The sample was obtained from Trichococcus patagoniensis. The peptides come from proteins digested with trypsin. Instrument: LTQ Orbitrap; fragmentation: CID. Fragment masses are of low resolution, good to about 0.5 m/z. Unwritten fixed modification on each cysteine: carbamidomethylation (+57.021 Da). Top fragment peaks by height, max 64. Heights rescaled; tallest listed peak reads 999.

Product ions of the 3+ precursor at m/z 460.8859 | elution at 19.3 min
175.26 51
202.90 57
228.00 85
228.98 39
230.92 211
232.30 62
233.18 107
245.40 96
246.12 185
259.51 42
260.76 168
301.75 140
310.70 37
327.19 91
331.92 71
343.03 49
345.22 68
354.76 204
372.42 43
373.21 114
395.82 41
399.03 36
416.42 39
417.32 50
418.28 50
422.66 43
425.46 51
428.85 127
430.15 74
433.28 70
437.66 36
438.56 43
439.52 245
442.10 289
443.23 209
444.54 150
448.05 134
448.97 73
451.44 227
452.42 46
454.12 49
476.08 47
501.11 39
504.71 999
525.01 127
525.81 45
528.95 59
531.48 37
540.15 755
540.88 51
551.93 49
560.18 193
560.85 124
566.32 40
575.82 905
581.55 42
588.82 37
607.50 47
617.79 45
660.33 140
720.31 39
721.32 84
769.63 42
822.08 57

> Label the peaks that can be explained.
230.92,b2
327.19,y3-H2O
345.22,y3
373.21,b4
430.15,b5
504.71,y9 2+
540.15,y10 2+
575.82,y11 2+

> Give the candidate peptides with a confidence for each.
DDAAGEAYDKIGR
Confidence in the match: secure

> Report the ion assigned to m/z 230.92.
At m/z 230.92 the ion is b2, which denotes the first 2 residues (DD), charge 1+.

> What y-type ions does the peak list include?
y3, y9, y10 and y11.